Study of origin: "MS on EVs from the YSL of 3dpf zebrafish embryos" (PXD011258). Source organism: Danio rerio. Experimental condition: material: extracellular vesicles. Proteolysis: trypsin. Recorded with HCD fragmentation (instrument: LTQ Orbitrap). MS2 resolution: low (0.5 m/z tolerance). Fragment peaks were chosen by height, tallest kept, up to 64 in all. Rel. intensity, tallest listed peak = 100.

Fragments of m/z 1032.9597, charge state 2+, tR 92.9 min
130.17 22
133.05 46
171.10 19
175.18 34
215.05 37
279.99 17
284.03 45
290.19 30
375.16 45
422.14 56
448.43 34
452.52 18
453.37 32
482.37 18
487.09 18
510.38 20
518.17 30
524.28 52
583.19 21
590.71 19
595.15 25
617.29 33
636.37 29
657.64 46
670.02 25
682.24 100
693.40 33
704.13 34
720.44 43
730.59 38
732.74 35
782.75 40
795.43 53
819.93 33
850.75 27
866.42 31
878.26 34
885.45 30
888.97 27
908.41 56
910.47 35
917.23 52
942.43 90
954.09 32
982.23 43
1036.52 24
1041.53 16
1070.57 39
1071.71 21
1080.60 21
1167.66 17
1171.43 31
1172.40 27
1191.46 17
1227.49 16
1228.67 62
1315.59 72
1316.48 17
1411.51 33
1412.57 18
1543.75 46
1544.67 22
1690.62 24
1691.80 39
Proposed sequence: DVC(+57.02)FNNSGTQFLSAAYDR
Confidence: 0.99
Molecular formula: C88H129N25O31S
Monoisotopic mass: 2063.9007 Da
Precursor error: +2.0 ppm
From protein: Pre-mRNA-processing factor 17 (cdc40, Q5I0F8)
Measured neutral mass: 2063.905 Da
Identified fragments: 682.24 -> y6, 942.43 -> y8, 1315.59 -> y12, 1228.67 -> y11, 795.43 -> y7, 524.28 -> y4, 1543.75 -> y14, 375.16 -> b3, 1070.57 -> y9, 215.05 -> b2, 175.18 -> y1, 453.37 -> y3, 866.42 -> a8, 1171.43 -> y10, 290.19 -> y2, 636.37 -> b5, 1172.40 -> y10 13C, 595.15 -> y5, 1690.62 -> y15, 1544.67 -> y14 13C, 1071.71 -> y9 13C, 1316.48 -> y12 13C